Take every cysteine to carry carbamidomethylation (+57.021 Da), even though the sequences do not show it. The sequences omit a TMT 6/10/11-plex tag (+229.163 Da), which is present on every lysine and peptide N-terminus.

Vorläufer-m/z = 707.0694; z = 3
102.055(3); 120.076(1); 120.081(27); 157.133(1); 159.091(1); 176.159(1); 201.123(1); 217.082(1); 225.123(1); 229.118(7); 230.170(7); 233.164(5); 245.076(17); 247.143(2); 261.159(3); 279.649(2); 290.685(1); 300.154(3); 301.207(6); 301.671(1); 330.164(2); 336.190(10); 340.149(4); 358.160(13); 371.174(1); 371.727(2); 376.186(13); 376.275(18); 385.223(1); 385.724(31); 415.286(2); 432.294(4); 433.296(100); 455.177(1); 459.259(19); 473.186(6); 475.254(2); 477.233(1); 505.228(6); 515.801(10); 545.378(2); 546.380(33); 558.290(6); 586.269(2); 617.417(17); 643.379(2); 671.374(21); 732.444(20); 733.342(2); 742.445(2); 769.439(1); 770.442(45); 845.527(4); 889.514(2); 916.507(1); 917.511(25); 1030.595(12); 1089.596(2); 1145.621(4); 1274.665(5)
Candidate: APCIVFIDELDAIGK
Posterior probability: 99%
Mods: only the fixed ones
Theoretical neutral mass: 2118.1801 Da
Backbone bonds with an ion: 13 of 14
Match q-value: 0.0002
Protein match: ATP-dependent zinc metalloprotease FtsH (ftsH, A0A6P1ZDY7)
Protein positions: 267-281
Neutral mass: 2118.186 Da
Stretches of unproven order: P2-C3
Peak identities: {"y1 +K": 376.275, "y2 +G": 433.296, "y3 +I": 546.380, "y4 +A": 617.417, "y5 +D": 732.444, "y6 +L": 845.527, "y8 +DE": 1089.596, "b1 +A": 301.207, "b3 +PC": 558.290, "b4 +I": 671.374, "b5 +V": 770.442, "b6 +F": 917.511, "b7 +I": 1030.595, "b8 +D": 1145.621, "b9 +E": 1274.665, "y2-H2O": 415.286, "a4": 643.379, "a5": 742.445, "a6": 889.514, "ID-CO internal": 201.123, "DE-CO internal": 217.082, "ID internal": 229.118, "FI-CO internal": 233.164, "DE internal": 245.076, "VF internal": 247.143, "FI internal": 261.159, "LDA internal": 300.154, "IDE-H2O internal": 340.149, "IDE internal": 358.160, "PCI internal": 371.174, "FID internal": 376.186, "DELD internal": 473.186, "VFID internal": 475.254, "FIDE internal": 505.228, "imm E": 102.055, "imm F": 120.081, "tag ion": 230.170}

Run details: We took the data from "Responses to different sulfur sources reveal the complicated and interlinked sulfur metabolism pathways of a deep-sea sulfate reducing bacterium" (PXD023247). organism=Oceanidesulfovibrio marinus. The sample: run type: fraction series; strain: CS1; material: cells. Digestion of the proteins employed trypsin. Tandem mass spectra were obtained on Q Exactive Plus by means of HCD fragmentation.